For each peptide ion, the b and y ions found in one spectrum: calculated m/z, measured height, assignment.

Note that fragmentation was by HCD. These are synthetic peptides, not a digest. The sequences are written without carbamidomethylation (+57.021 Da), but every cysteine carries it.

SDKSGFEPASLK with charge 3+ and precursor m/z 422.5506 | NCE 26
#1 pk 147.113 26.0 y1
#2 pk 203.066 9.0 b2
#3 pk 258.163 90.0 y5²⁺
#4 pk 260.197 8.0 y2
#5 pk 311.645 5.0 b6²⁺
#6 pk 331.161 3.0 b3
#7 pk 347.229 17.0 y3
#8 pk 376.167 9.0 b7²⁺
#9 pk 418.193 2.0 b4
#10 pk 418.266 20.0 y4
#11 pk 424.693 1.0 b8²⁺
#12 pk 475.215 7.0 b5
#13 pk 515.319 100.0 y5
#14 pk 532.293 6.0 y10²⁺
#15 pk 589.806 3.0 y11²⁺
#16 pk 622.283 27.0 b6
#17 pk 644.361 4.0 y6
#18 pk 751.326 7.0 b7
#19 pk 935.483 2.0 y9

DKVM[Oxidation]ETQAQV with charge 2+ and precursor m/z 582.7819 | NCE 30
#1 pk 118.086 25.0 y1
#2 pk 244.129 21.0 b2
#3 pk 246.145 48.0 y2
#4 pk 317.182 17.0 y3
#5 pk 343.198 17.0 b3
#6 pk 360.665 11.0 b6²⁺
#7 pk 424.695 45.0 b7²⁺
#8 pk 445.241 5.0 y4
#9 pk 460.213 64.0 b8²⁺
#10 pk 490.233 41.0 b4
#11 pk 524.242 12.0 b9²⁺
#12 pk 525.268 3.0 y9²⁺
#13 pk 546.288 7.0 y5
#14 pk 619.276 38.0 b5
#15 pk 720.323 33.0 b6
#16 pk 848.382 100.0 b7
#17 pk 919.419 87.0 b8
#18 pk 1047.478 28.0 b9

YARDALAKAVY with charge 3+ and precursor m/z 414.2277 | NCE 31
#1 pk 182.081 95.0 y1
#2 pk 253.622 17.0 b4²⁺
#3 pk 281.150 16.0 y2
#4 pk 289.140 5.0 b5²⁺
#5 pk 352.187 4.0 y3
#6 pk 381.201 3.0 b7²⁺
#7 pk 391.209 7.0 b3
#8 pk 445.248 10.0 b8²⁺
#9 pk 480.282 22.0 y4
#10 pk 480.767 77.0 b9²⁺
#11 pk 503.788 7.0 y9²⁺
#12 pk 506.236 42.0 b4
#13 pk 530.301 23.0 b10²⁺
#14 pk 539.306 41.0 y10²⁺
#15 pk 551.319 50.0 y5
#16 pk 577.273 100.0 b5
#17 pk 690.357 28.0 b6
#18 pk 761.394 51.0 b7
#19 pk 889.489 13.0 b8
#20 pk 960.526 3.0 b9

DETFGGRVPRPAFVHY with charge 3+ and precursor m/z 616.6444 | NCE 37
#1 pk 182.081 19.0 y1
#2 pk 245.077 18.0 b2
#3 pk 319.140 34.0 y2
#4 pk 346.124 7.0 b3
#5 pk 418.208 2.0 y3
#6 pk 558.283 9.0 b10²⁺
#7 pk 642.328 12.0 b12²⁺
#8 pk 649.859 1.0 y11²⁺
#9 pk 678.370 4.0 y12²⁺
#10 pk 715.862 53.0 b13²⁺
#11 pk 733.367 2.0 y6
#12 pk 751.904 100.0 y13²⁺
#13 pk 765.397 37.0 b14²⁺
#14 pk 802.428 6.0 y14²⁺
#15 pk 833.926 6.0 b15²⁺
#16 pk 862.405 2.0 b8

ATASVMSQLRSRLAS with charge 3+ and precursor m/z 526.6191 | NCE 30
#1 pk 106.050 1.0 y1
#2 pk 173.092 14.0 b2
#3 pk 401.748 2.0 y7²⁺
#4 pk 509.294 9.0 y9²⁺
#5 pk 574.814 33.0 y10²⁺
#6 pk 624.348 24.0 y11²⁺
#7 pk 667.864 61.0 y12²⁺
#8 pk 703.383 100.0 y13²⁺
#9 pk 753.906 8.0 y14²⁺
#10 pk 802.489 2.0 y7

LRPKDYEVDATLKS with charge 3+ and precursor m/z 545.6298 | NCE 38
#1 pk 106.050 36.4 y1
#2 pk 234.145 87.9 y2
#3 pk 270.192 100.0 b2
#4 pk 305.687 19.7 b5²⁺
#5 pk 347.229 18.2 y3
#6 pk 387.219 16.7 b6²⁺
#7 pk 448.277 13.6 y4
#8 pk 451.740 36.4 b7²⁺
#9 pk 495.340 22.7 b4
#10 pk 501.274 34.8 b8²⁺
#11 pk 519.314 19.7 y5
#12 pk 558.788 45.5 b9²⁺
#13 pk 594.306 18.2 b10²⁺
#14 pk 610.367 75.8 b5
#15 pk 634.341 36.4 y6
#16 pk 644.830 7.6 b11²⁺
#17 pk 773.430 13.6 b6
#18 pk 902.473 54.5 b7
#19 pk 1001.541 7.6 b8
#20 pk 1116.568 12.1 b9
#21 pk 1187.605 9.1 b10
#22 pk 1288.653 9.1 b11